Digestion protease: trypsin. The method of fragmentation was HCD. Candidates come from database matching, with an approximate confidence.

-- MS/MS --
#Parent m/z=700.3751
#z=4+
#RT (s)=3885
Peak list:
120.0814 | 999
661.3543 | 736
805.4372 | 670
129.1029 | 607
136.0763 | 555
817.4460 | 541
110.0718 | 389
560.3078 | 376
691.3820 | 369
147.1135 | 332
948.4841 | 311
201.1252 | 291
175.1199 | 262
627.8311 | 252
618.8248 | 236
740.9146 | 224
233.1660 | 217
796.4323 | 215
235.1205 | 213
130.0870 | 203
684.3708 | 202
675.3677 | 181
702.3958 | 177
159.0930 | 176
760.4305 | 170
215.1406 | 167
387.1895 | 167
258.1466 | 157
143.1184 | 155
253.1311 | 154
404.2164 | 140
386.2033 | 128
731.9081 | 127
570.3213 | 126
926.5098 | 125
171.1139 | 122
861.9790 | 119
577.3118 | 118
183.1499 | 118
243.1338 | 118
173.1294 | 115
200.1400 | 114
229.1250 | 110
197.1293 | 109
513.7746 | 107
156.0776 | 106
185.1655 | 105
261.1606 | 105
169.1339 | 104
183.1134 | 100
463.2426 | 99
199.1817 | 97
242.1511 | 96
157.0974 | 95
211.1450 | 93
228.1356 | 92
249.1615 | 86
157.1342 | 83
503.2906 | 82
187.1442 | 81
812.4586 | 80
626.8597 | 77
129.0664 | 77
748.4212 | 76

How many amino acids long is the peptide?
It has 25 residues.

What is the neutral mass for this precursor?
Neutral mass: 2797.471 Da; formula: (m/z − 1.00728) × 4.

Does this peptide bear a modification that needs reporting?
Negative.

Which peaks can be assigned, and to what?
imm. H 110.0718
y1-H2O+ 129.1029
y1-NH3+ 130.0870
y1+ 147.1135
GV internal 157.0974
VP-CO internal 169.1339
PL-CO internal 183.1499
TI-CO internal 187.1442
VP internal 197.1293
VQ-CO internal 200.1400
a2+ 201.1252
PL internal 211.1450
TI internal 215.1406
VQ internal 228.1356
PH internal 235.1205
IQ internal 242.1511
IE internal 243.1338
y2-H2O+ 258.1466
y3-H2O+ 386.2033
y3-NH3+ 387.1895
y3+ 404.2164
y4+ 503.2906
y5+ 560.3078
b10++ 577.3118
b11-H2O++ 618.8248
b11++ 627.8311
y6+ 661.3543
b12-H2O++ 675.3677
b12++ 684.3708
b13-H2O++ 731.9081
b13++ 740.9146
y7+ 760.4305
b14-H2O++ 796.4323
b14++ 805.4372
y8+ 817.4460
b15++ 861.9790
y9+ 948.4841

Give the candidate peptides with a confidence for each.
EVPHIETPLHTIIEIQMGVTGVQEK
Match probability: 0.99

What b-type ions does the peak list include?
b10, b11, b12, b13, b14 and b15.

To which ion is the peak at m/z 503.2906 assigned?
The signal at m/z 503.2906 corresponds to y4+, namely the last 4 residues (VQEK), charge 1+.

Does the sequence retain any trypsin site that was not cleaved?
None present.

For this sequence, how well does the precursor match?
The computed m/z is 700.3744; the error is therefore +1.0 ppm.